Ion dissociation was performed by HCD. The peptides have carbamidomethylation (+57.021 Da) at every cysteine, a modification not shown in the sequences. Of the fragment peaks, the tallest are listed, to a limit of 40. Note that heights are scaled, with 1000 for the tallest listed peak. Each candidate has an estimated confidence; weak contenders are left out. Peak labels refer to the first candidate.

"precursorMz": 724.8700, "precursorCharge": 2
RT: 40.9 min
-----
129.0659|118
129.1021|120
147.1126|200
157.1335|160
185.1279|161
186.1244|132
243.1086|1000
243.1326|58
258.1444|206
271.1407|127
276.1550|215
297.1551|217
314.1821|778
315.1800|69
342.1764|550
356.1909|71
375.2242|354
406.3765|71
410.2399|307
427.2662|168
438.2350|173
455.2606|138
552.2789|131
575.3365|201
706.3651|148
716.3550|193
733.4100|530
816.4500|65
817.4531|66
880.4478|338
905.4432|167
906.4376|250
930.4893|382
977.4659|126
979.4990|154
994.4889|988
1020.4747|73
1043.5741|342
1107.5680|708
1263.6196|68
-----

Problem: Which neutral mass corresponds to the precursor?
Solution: Taking the proton mass 1.00728 off the m/z and then multiplying by 2 gives 1447.725 Da.

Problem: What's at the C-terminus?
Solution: K (lysine).

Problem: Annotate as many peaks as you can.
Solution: 147.1126 = y_1 +K; 276.1550 = y_2 +E; 375.2242 = y_3 +V; 575.3365 = y_5 +SI; 733.4100 = y_7 +GT; 880.4478 = y_8 +M(+15.99); 994.4889 = y_9 +N; 1107.5680 = y_10 +L; 129.0659 = b_2 +AG; 243.1086 = b_3 +N; 342.1764 = b_4 +V; 455.2606 = b_5 +L; 129.1021 = y_1-H2O; 258.1444 = y_2-H2O; 816.4500 = y_8-CH4SO; 930.4893 = y_9-CH4SO; 977.4659 = y_9-NH3; 1043.5741 = y_10-CH4SO; 438.2350 = b_5-NH3; 552.2789 = b_6-NH3; 314.1821 = a_4; 427.2662 = a_5; 716.3550 = p-NH3++; 271.1407 = internal GNV; 817.4531 = y_8-CH4SO isotope

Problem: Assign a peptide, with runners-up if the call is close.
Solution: AGNVLNM(+15.99)GTSIVEK (90%)